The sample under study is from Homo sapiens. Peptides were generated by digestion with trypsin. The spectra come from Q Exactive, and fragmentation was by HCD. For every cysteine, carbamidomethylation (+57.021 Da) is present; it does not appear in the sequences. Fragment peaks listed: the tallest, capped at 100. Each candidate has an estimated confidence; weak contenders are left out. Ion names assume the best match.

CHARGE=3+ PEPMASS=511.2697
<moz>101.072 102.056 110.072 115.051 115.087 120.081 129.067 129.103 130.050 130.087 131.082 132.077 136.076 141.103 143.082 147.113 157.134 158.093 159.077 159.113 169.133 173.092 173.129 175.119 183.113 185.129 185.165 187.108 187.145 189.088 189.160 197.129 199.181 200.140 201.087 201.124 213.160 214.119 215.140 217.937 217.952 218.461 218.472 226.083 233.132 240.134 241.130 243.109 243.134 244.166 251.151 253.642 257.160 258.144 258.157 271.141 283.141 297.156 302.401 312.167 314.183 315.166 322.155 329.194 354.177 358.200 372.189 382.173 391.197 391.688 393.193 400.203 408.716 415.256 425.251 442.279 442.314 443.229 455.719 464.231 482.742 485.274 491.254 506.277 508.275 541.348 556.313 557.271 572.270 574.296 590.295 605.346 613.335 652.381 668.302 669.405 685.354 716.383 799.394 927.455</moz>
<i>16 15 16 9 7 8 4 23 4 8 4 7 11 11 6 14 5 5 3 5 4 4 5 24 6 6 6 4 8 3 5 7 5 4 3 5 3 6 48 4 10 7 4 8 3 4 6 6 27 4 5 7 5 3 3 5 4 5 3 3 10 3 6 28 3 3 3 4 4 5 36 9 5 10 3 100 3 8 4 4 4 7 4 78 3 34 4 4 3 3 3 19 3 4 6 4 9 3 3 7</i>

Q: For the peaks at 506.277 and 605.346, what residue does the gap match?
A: The two peaks differ by 99.069; this matches valine (V), residue mass 99.068.

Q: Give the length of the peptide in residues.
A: 12 amino acid residues.

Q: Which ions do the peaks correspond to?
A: y1+ = 175.119 | y2+ = 322.155 | y3+ = 393.193 | y4+ = 506.277 | y4++ = 253.642 | y5+ = 605.346 | b2+ = 243.134 | b3+ = 485.274 | b4+ = 556.313 | b5+ = 685.354 | b6+ = 799.394 | b6++ = 400.203 | b7+ = 927.455 | b7++ = 464.231 | y1-NH3+ = 158.093 | y2-CH4SO+ = 258.157 | y3-CH4SO+ = 329.194 | y4-CH4SO+ = 442.279 | y5-CH4SO+ = 541.348 | y6-CH4SO+ = 669.405 | y6-NH3+ = 716.383 | b6-H2O++ = 391.197 | b6-NH3++ = 391.688 | b7-NH3++ = 455.719 | a2+ = 215.140 | internal EK[+114.0429]A = 443.229 | internal K[+114.0429]AEN = 557.271 | internal EK[+114.0429]AE = 572.270 | immonium Q = 101.072 | immonium E = 102.056

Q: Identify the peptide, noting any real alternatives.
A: {"LEK[+114.0429]AENQVLAM[+15.9949]R": "99%"}

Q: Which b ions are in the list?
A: b2, b3, b4, b5, b6 and b7.

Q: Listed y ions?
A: y1, y2, y3, y4 and y5.

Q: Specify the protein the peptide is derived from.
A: B-cell receptor-associated protein 31 (BCAP31, P51572), residues 202 to 213.